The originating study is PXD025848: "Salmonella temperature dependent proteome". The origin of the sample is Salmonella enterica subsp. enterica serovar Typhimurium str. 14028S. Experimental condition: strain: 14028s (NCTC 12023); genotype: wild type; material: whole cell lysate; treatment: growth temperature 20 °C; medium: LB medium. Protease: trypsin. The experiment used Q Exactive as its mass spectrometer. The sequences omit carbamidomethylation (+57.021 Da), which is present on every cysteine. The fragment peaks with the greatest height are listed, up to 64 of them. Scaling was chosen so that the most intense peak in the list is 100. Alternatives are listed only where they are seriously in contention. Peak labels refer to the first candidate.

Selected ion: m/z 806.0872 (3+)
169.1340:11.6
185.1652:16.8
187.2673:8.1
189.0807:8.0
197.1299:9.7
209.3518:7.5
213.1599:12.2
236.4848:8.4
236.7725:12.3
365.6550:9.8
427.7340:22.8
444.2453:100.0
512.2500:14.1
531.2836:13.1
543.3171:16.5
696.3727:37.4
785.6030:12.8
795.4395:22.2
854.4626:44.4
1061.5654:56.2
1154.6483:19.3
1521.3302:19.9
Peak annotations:
444.2453,y4
543.3171,y5 +V
854.4626,y8 +PDV
427.7340,y8 2+
213.1599,b2 +IV
185.1652,a2
169.1340,internal VP-CO
197.1299,internal VP
512.2500,internal PVEW
696.3727,internal PVEWIA
Best match: IVPVEWIAVYYDNPDVVPAEK 0.60
Observed mass: 2415.240 Da